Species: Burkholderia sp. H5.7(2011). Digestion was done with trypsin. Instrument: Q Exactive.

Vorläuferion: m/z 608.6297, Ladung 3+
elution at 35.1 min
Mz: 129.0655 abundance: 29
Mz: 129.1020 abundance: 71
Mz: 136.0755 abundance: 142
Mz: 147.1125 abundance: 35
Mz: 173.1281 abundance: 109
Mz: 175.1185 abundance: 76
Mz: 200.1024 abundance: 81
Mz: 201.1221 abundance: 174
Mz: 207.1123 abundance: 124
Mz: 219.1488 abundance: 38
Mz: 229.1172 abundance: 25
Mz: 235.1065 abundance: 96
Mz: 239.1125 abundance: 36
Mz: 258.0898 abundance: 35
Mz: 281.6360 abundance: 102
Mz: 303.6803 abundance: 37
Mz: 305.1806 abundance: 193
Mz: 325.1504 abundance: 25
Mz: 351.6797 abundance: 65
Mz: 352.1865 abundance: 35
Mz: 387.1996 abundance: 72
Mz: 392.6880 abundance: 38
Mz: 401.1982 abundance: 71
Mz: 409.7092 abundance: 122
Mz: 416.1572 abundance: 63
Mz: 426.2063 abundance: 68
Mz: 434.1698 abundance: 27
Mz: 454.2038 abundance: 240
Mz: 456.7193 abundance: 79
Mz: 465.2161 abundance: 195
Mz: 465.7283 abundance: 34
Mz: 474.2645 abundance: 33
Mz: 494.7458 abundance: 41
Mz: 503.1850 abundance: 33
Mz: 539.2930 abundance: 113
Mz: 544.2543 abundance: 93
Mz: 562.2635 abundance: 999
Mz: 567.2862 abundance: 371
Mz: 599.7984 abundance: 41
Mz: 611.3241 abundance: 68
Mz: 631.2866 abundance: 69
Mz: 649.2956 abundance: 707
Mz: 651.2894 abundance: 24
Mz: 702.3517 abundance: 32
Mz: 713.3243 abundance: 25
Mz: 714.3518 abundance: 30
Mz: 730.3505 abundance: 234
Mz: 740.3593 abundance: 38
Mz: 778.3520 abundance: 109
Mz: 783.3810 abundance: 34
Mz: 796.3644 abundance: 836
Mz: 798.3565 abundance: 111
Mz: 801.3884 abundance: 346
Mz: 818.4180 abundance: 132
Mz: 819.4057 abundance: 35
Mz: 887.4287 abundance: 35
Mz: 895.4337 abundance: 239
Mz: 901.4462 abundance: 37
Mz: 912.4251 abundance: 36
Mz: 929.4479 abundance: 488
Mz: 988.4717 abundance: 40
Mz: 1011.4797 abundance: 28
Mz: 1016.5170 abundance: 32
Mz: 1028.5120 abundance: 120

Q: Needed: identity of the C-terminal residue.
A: K = lysine.

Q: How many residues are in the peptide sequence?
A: The peptide is 16 residues long.

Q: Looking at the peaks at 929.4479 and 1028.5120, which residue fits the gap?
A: The interval measures 99.0641 and matches valine (V), residue mass 99.0684.

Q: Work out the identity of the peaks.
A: y1 +K = 147.1125 | y3 +GT = 305.1806 | y4 +C[Carbamidomethyl] = 465.2161 | y5 +P = 562.2635 | y5^2+ = 281.6360 | y6 +S = 649.2956 | y6^2+ = 325.1504 | y7 +F = 796.3644 | y8 +V = 895.4337 | b4 = 454.2038 | b5 +I = 567.2862 | b6 +Y = 730.3505 | b7 +A = 801.3884 | b7^2+ = 401.1982 | b8 +Q = 929.4479 | b9 +V = 1028.5120 | y1-H2O = 129.1020 | y5-H2O = 544.2543 | y6-H2O = 631.2866 | y7-H2O = 778.3520 | b6-NH3 = 713.3243 | b7-H2O = 783.3810 | b7-NH3^2+ = 392.6880 | b8-NH3 = 912.4251 | b9-NH3 = 1011.4797 | a4 = 426.2063 | a5 = 539.2930 | a6 = 702.3517 | a8 = 901.4462 | internal AQ = 200.1024 | internal YA-CO = 207.1123 | internal YA = 235.1065 | internal TH = 239.1125 | internal PC[Carbamidomethyl] = 258.0898 | internal PC[Carbamidomethyl]GT = 416.1572 | imm. Y = 136.0755

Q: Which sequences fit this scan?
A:
1) TNTHIYAQVFSPC[Carbamidomethyl]GTK: confident, 99%

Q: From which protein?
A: Large ribosomal subunit protein uL18 (rplR, A0A081V0X0, Burkholderia cepacia), residues 31 to 46; it is shared, with other genes numbering 1.

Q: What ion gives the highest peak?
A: The peak at m/z 562.2635 comes from y5, that is, the last 5 residues (PCGTK), charge 1+.

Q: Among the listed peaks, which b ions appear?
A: b4, b5, b6, b7, b8 and b9.